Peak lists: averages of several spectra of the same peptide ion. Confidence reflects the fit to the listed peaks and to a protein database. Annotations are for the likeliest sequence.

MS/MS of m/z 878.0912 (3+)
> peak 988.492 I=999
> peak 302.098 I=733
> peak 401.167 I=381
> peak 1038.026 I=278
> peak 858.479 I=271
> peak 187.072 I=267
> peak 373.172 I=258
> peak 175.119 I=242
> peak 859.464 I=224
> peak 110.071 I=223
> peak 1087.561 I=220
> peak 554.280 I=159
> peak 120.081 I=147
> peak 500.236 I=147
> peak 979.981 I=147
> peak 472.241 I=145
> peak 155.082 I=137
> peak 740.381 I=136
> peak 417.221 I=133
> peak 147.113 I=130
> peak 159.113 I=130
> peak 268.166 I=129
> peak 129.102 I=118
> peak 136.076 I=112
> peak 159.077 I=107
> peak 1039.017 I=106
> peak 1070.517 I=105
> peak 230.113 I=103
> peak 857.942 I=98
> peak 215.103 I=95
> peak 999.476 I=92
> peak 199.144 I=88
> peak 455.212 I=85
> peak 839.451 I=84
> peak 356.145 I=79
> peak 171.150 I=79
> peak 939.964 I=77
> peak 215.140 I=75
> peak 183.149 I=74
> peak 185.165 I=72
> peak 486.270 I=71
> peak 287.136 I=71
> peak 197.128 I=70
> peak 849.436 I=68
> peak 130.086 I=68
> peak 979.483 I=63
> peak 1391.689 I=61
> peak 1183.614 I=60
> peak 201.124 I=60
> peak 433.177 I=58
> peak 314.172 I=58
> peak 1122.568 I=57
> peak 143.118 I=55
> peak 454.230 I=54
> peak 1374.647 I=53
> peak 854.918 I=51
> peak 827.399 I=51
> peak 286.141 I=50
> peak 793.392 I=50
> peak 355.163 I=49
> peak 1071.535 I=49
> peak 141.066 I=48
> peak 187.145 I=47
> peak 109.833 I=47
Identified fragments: [(175.12, "y1"), (417.22, "y4"), (554.28, "y5"), (740.38, "y7"), (839.45, "y8"), (999.48, "y9"), (1070.52, "y10"), (187.07, "b2"), (302.10, "b3"), (401.17, "b4"), (500.24, "b5"), (159.08, "a2"), (373.17, "a4"), (472.24, "a5"), (268.17, "int. PGL"), (314.17, "int. DVV"), (486.27, "int. PGLFA"), (110.07, "imm(H)"), (120.08, "imm(F)"), (1071.54, "y10 13C")]
Putative peptide: GEDVVVPGLFAVGE[Phospho]IAC[Carbamidomethyl]VSVHGANR, probability 0.99
PTMs: phosphorylation on E14 and carbamidomethylation on C17
Elemental formula: C111H179N32O38PS
Intensity explained: 42%
Source protein: Succinate dehydrogenase flavoprotein subunit (sdhA, P0AC41)
Organism: Escherichia coli

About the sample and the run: The sample was prepared from Escherichia coli. Fragmentation = HCD.